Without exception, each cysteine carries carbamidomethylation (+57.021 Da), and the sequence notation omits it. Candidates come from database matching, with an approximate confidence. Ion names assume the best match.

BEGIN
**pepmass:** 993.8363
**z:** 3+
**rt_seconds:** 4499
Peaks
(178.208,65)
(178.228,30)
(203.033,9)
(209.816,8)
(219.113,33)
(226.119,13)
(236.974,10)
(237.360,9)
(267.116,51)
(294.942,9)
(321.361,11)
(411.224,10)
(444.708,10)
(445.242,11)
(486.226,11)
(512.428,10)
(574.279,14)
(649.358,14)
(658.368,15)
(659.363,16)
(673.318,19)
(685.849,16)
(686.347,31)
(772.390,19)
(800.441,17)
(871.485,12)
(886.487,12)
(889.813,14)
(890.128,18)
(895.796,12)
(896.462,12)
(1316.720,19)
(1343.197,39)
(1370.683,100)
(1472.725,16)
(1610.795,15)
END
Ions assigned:
- a2+, 267.116
- y3+, 411.224
- internal-TK(gg)T, 445.242
- y5+, 673.318
- y12++, 685.849
- y6+, 772.390
- y23+++, 895.796
- y23++, 1343.197
- y12+, 1370.683
Proposed peptide: YMPQNPHIIATK(gg)TPSSDVLVFDYTK
P(correct): 0.60

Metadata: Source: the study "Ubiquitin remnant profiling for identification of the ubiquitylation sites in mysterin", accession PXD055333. The specimen is from Homo sapiens. Sample conditions: strain: HEK293T; material: cells; genotype: mysterin RING finger mutant (H4014N) overexpression; extract: K-ε-GG ubiquitin remnant peptide enrichment. Proteins were subjected to digestion with trypsin. Spectra were recorded on Orbitrap Fusion Lumos using HCD fragmentation.